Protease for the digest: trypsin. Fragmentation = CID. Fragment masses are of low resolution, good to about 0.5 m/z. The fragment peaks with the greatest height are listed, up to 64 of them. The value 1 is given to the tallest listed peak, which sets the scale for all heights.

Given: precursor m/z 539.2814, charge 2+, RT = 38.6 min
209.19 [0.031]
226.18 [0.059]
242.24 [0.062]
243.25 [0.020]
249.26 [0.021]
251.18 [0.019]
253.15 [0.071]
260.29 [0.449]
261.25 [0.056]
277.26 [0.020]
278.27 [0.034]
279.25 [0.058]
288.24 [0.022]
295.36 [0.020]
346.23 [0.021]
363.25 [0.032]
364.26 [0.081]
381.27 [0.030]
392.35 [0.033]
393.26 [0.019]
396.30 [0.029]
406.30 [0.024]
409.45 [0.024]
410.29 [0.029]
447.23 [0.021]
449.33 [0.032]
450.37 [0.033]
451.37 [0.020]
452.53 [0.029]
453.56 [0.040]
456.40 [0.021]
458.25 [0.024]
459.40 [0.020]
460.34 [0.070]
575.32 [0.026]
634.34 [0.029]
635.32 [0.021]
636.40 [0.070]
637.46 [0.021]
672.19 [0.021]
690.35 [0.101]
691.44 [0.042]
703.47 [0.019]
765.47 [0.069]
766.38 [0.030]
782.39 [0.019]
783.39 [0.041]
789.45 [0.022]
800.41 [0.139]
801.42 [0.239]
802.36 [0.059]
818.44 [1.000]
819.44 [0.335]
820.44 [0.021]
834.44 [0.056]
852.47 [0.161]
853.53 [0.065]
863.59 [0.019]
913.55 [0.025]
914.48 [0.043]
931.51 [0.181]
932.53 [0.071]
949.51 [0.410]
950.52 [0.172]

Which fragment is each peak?
209.19: b2-NH3+, 226.18: b2+, 242.24: y2-H2O+, 260.29: y2+, 636.40: y5+, 637.46: y5+ isotope, 703.47: b6+, 765.47: y6+, 766.38: y6+ isotope, 800.41: b7-H2O+, 801.42: b7-NH3+, 802.36: b7-NH3+ isotope, 818.44: b7+, 819.44: b7+ isotope, 834.44: y7-H2O+, 852.47: y7+, 853.53: y7+ isotope, 913.55: b8-H2O+, 914.48: b8-NH3+, 931.51: b8+, 949.51: y8+, 950.52: y8+ isotope

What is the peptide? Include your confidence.
KPSEFNDIK
Confidence: 0.99

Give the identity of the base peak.
Ion b7+ is the peak at m/z 818.44: the first 7 residues (KPSEFND), charge 1+.